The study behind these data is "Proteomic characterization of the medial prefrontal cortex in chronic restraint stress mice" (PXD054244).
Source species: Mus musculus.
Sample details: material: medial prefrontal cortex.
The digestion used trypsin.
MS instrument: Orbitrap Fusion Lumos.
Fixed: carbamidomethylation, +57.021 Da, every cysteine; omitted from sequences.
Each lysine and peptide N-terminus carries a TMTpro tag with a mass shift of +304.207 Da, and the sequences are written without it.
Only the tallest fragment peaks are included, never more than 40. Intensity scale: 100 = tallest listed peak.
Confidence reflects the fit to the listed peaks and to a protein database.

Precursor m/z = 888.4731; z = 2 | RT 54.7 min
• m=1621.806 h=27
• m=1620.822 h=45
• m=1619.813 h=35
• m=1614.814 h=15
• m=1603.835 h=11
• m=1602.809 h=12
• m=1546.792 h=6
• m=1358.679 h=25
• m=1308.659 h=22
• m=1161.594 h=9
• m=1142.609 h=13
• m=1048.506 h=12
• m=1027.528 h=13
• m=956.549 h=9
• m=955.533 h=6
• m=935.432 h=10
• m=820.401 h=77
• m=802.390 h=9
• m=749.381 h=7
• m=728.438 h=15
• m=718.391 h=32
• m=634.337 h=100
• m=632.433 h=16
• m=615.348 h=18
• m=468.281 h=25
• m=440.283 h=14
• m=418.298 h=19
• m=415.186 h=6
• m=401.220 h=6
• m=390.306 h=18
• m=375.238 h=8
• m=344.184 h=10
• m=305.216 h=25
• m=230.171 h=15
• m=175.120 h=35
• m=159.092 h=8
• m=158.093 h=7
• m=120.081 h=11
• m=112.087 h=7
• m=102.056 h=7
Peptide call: YFLLDADMQSLR
ID confidence: 0.99
Other candidates: none close
Monoisotopic mass: 1774.9248 Da | Error: +3.8 ppm | Share of listed intensity explained: 56% | Cleavages seen: 8 of 11 | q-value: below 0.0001 | From protein: Inactive phospholipase C-like protein 2 (Plcl2, Q8K394) | Protein positions: 163-174 | Protein's organism: Mus musculus | Measured neutral mass: 1774.932 Da | Residues the ladder does not order: A6-D7, M8-Q9, S10-L11
Marked peaks:
immonium R-NH3: 112.087
immonium F: 120.081
y1-NH3+: 158.093
y1+: 175.120
tag ion: 305.216
y3+: 375.238
internal LDAD: 415.186
a1+: 440.283
b1+: 468.281
b2+: 615.348
y5+: 634.337
b3+: 728.438
y7-H2O+: 802.390
y7+: 820.401
y8+: 935.432
b5+: 956.549
y9+: 1048.506
b7+: 1142.609
y10+: 1161.594
y11+: 1308.659